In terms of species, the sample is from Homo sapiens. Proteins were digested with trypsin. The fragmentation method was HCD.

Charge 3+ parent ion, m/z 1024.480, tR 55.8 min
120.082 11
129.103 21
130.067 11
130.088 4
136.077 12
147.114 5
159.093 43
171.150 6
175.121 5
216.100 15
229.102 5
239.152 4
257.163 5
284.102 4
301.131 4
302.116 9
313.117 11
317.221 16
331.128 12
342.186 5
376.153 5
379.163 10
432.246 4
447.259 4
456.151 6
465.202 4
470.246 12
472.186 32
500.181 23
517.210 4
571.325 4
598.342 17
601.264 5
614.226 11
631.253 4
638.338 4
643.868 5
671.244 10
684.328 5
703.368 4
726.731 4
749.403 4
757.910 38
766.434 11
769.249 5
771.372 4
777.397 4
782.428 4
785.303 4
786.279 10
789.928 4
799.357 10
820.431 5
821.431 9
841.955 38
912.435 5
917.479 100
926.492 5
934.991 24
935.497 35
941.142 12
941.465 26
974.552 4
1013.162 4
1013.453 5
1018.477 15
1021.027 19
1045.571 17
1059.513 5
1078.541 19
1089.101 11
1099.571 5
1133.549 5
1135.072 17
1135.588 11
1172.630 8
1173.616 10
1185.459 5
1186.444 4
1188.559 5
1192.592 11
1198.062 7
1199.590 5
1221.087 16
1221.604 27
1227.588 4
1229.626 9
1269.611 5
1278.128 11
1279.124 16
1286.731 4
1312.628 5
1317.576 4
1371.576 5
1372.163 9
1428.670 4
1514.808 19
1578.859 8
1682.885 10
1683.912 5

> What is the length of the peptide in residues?
Length: 27 residues.

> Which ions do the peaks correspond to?
147.114 y1 +K, 317.221 y3 +GL, 432.246 y4 +D, 820.431 y7 +PYQ, 917.479 y8 +P, 1045.571 y9 +K, 1173.616 y10 +Q, 1286.731 y11 +L, 643.868 y11(2+), 1514.808 y13 +PM, 757.910 y13(2+), 1682.885 y15 +PA, 841.955 y15(2+), 934.991 y16(2+) +W, 1021.027 y18(2+) +GD, 1078.541 y19(2+) +D, 1135.072 y20(2+) +L, 1192.592 y21(2+) +D, 1221.087 y22(2+) +G, 1278.128 y23(2+) +N, 1428.670 y25(2+) +DW, 216.100 b2 +QS, 331.128 b3 +D, 517.210 b4 +W, 631.253 b5 +N, 129.103 y1-H2O, 130.088 y1-NH3, 749.403 y13-NH3(2+), 926.492 y16-NH3(2+), 1269.611 y23-NH3(2+), 313.117 b3-H2O, 500.181 b4-NH3, 614.226 b5-NH3, 671.244 b6-NH3, 785.303 b7-H2O, 786.279 b7-NH3, 1185.459 b11-H2O, 1186.444 b11-NH3, 1018.477 precursor-H2O(3+), 229.102 internal PM, 257.163 internal QK, 301.131 internal WN, 302.116 internal DW, 342.186 internal PML, 470.246 internal PMLQ, 598.342 internal PMLQK, 601.264 internal PPYQD, 638.338 internal PAPMLQ, 136.077 immonium Y, 159.093 immonium W, 935.497 y16(2+) M+1

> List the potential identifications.
QSDWNGDLDGDWPAPMLQKPPYQDGLK (prob. 99%)

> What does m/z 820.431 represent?
Peak at m/z 820.431, assigned y7: the last 7 residues (PYQDGLK), charge 1+.